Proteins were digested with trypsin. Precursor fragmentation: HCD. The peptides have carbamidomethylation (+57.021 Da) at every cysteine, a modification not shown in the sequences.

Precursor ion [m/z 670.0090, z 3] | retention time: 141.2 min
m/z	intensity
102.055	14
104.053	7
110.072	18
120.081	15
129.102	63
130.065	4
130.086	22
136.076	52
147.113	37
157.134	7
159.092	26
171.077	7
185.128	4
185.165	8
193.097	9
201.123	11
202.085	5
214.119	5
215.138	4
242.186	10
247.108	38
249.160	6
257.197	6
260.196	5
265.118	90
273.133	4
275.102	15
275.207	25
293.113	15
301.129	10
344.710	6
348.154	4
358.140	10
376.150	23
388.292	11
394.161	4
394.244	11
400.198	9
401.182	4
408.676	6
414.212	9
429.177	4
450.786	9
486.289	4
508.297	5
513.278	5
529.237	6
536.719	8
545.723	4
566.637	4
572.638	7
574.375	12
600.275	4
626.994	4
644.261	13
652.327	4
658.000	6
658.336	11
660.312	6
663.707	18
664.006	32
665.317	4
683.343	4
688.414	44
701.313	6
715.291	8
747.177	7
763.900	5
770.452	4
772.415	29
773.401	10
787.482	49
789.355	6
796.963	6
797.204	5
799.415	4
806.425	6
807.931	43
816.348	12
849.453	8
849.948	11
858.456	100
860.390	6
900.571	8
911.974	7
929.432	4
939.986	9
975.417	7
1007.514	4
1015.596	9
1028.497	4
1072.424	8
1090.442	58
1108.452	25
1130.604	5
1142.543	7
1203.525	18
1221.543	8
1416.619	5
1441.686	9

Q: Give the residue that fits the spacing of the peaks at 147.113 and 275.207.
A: The residue mass of lysine (K) is 128.095, which matches the gap of 128.094.

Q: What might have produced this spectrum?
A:
1. EYTAGREADDIVNWLKK (high, 99%)

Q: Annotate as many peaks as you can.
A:
147.113  y1
275.207  y2
388.292  y3
574.375  y4
688.414  y5
344.710  y5^2+
787.482  y6
394.244  y6^2+
900.571  y7
450.786  y7^2+
1015.596  y8
508.297  y8^2+
772.415  y13^2+
807.931  y14^2+
858.456  y15^2+
572.638  y15^3+
939.986  y16^2+
626.994  y16^3+
293.113  b2
394.161  b3
1108.452  b10
1221.543  b11
129.102  y1-18
130.086  y1-17
257.197  y2-18
770.452  y6-17
763.900  y13-17^2+
799.415  y14-17^2+
849.453  y15-18^2+
849.948  y15-17^2+
275.102  b2-18
376.150  b3-18
660.312  b6-18
789.355  b7-18
860.390  b8-18
975.417  b9-18
1090.442  b10-18
545.723  b10-18^2+
1203.525  b11-18
102.055  a1
265.118  a2
664.006  p-18^3+
214.119  internal VN
242.186  internal LK
273.133  internal NW-28
301.129  internal NW
400.198  internal VNW
414.212  internal NWL
513.278  internal IVNW
136.076  Y immonium
159.092  W immonium